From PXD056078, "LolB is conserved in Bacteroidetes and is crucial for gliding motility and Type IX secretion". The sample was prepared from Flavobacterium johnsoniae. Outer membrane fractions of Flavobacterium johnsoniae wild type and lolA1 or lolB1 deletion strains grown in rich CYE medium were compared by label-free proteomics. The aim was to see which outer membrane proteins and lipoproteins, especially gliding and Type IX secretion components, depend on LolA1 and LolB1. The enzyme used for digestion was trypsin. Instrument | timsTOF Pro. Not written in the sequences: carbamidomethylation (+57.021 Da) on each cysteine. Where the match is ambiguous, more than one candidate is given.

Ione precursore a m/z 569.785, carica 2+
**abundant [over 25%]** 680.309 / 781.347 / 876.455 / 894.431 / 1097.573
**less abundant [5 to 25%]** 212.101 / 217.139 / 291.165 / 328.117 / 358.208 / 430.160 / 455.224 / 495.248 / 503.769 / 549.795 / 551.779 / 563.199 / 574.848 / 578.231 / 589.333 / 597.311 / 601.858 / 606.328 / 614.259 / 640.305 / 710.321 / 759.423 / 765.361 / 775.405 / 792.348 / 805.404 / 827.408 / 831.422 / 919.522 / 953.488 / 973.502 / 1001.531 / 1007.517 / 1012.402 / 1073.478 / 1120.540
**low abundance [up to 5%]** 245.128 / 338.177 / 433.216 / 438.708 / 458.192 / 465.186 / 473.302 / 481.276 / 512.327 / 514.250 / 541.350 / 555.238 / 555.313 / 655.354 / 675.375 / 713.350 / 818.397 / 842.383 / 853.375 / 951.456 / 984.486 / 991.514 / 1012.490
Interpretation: MILTGSNMSGK
Confidence: near certain
Modifications: none; Formula: C46H83N13O16S2; Intensity explained: 28%; Measured neutral mass: 1137.555 Da; Termini: one end was not made by the enzyme
Fragment ions:
* 894.431 = y9
* 781.347 = y8
* 217.139 = a2
* 1007.517 = y10
* 291.165 = y3
* 245.128 = b2